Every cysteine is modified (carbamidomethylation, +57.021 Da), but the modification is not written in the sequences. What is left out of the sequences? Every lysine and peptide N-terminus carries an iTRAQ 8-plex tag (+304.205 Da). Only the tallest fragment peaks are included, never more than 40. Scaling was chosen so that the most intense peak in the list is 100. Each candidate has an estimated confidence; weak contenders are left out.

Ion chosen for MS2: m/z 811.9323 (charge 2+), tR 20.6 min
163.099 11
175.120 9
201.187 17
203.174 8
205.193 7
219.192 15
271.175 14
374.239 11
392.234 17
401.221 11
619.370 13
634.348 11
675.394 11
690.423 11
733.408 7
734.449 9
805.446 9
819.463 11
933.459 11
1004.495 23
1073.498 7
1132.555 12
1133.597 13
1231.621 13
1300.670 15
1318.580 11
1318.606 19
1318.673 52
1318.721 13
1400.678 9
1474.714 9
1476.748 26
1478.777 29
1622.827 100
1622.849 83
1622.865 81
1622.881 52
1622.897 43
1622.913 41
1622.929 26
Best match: SVQAEEGASATLR
Chance of being right: 90%
Not ruled out: n/a
Intensity explained: 20% | Bonds covered: 5 of 12 | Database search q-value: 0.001 | Organism: Felis catus | Neutral mass: 1621.850 Da
Fragment matches:
- 1622.865: precursor
- 1004.495: y10
- 271.175: y2-NH3
- 619.370: b3
- 1231.621: y12
- 1132.555: y11
- 933.459: y9
- 175.120: y1

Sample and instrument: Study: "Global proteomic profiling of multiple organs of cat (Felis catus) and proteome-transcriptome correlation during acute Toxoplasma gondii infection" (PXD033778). The sample originates from Felis catus. Sample details: time: 7 days post-infection. The protease here was trypsin. MS used: TripleTOF 5600.